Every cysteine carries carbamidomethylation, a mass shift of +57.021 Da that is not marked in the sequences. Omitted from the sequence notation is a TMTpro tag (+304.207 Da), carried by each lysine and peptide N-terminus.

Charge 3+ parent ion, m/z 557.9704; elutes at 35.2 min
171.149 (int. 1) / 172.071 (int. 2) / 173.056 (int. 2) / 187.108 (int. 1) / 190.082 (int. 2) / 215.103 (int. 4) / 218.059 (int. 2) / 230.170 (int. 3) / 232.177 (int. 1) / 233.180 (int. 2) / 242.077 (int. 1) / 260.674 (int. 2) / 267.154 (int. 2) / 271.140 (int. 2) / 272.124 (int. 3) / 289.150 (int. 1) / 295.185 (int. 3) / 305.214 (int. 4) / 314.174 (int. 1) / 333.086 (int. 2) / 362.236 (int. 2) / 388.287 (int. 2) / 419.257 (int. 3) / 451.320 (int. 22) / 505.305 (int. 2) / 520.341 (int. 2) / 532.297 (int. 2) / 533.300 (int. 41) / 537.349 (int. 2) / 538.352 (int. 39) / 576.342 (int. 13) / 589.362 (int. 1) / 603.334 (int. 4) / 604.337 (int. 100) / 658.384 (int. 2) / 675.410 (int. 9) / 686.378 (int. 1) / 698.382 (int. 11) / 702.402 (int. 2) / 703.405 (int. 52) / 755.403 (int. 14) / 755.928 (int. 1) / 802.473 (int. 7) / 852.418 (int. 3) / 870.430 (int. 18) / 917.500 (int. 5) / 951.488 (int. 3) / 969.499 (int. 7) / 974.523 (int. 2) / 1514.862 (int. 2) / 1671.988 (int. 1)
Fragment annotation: y1 = 451.320; y2 = 538.352; y3 = 698.382; y4 = 755.403; y5 = 870.430; y6 = 969.499; b1 = 362.236; b2 = 419.257; b3 = 533.300; b4 = 604.337; b5 = 703.405; b6 = 802.473; b7 = 917.500; b8 = 974.523; y2-H2O = 520.341; y2-H2O^2 = 260.674; y5-H2O = 852.418; y6-H2O = 951.488; b5-NH3 = 686.378; a3 = 505.305; a4 = 576.342; a5 = 675.410; internal GN = 172.071; internal DG = 173.056; internal VD-CO = 187.108; internal VD = 215.103; internal GC = 218.059; internal VDG = 272.124; internal DGC = 333.086; whole tag = 305.214
Plausible peptides:
- GGNAVVDGCSK - confident
Modified residues: only the fixed ones | Precursor mass error: -0.8 ppm | Cleavages seen: 10 of 10 | Source protein: Glutamate--cysteine ligase catalytic subunit (Gclc, P19468) | Organism: Rattus norvegicus | Precursor neutral mass: 1670.889 Da | Order not shown by the fragments: none

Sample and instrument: The sample was sourced from Rattus norvegicus. Sample conditions: material: hippocampus; time: aged (70 weeks old at start); tmt mix: ethanol gavage and water gavage rats; fraction: 23. The digestion used trypsin. Data were collected on Q Exactive HF.